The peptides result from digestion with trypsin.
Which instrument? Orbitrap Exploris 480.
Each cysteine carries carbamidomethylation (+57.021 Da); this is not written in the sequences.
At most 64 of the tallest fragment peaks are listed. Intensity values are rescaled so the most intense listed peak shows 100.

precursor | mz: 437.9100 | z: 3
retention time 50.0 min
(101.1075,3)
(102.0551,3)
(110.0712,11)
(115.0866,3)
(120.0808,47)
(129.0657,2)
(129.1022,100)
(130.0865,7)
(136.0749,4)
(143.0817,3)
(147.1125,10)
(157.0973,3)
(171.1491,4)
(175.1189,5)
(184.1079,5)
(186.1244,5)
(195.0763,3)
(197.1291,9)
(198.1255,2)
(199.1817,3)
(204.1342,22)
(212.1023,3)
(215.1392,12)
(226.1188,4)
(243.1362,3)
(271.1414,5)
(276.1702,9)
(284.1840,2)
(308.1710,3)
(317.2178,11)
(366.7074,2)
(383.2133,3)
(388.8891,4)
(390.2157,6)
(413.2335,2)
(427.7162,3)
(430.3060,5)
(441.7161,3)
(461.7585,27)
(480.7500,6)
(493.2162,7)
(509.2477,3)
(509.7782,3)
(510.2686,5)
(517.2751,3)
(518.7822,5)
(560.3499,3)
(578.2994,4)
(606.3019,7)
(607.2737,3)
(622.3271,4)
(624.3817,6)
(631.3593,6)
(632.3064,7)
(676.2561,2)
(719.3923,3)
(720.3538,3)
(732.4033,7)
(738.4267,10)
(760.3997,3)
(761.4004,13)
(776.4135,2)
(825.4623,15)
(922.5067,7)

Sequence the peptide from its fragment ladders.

For the precursor at m/z 437.9100 in charge state 3+, the neutral mass is 1310.708 Da.

y series, C-terminal end first, starting from the mass of water plus a proton (19.018):
y1 147.1125: +128.0947 = K
y2 204.1342: +57.0217 = G
y3 317.2178: +113.0836 = L/I
y4 430.3060: +113.0882 = L/I
y6 624.3817: +194.0757 = a gap that may be G + H (this step gives no order)
y7 738.4267: +114.0450 = N
y8 825.4623: +87.0356 = S
y9 922.5067: +97.0444 = P
Step from the last y ion to MH+: 389.21 = a gap, left open

Reading from the N-terminal end, the b series starts at a proton (1.007):
b2 276.1702: +275.1629 = a gap that may be F + K (this step gives no order)
b3 390.2157: +114.0455 = N

Sequence with mass gaps: (275.1629 Da)NPSN(194.0757 Da)LLGK. L stands for leucine or isoleucine, which have the same mass.

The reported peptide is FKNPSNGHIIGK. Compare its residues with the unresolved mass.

Gap 275.1629 -> FK (275.163)
Gap 194.0757 -> GH (194.080)
Whole peptide: calculated 1310.710 Da, measured 1310.708.

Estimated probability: 0.99
Explained peaks: y1 at 147.1125; y2 at 204.1342; y3 at 317.2178; y4 at 430.3060; y5(2+) at 284.1840; y6 at 624.3817; y7 at 738.4267; y8 at 825.4623; y8(2+) at 413.2335; y9 at 922.5067; y9(2+) at 461.7585; y10(2+) at 518.7822; y11(3+) at 388.8891; b2 at 276.1702; b3 at 390.2157; b8(2+) at 441.7161; y1-18 at 129.1022; y1-17 at 130.0865; y2-18 at 186.1244; y10-18(2+) at 509.7782; y10-17(2+) at 510.2686; internal-NP-28 at 184.1079; internal-NP at 212.1023; internal-GHI at 308.1710; internal-PSNGH at 493.2162; internal-PSNGHI at 606.3019; imm(K) at 101.1075; imm(H) at 110.0712; imm(F) at 120.0808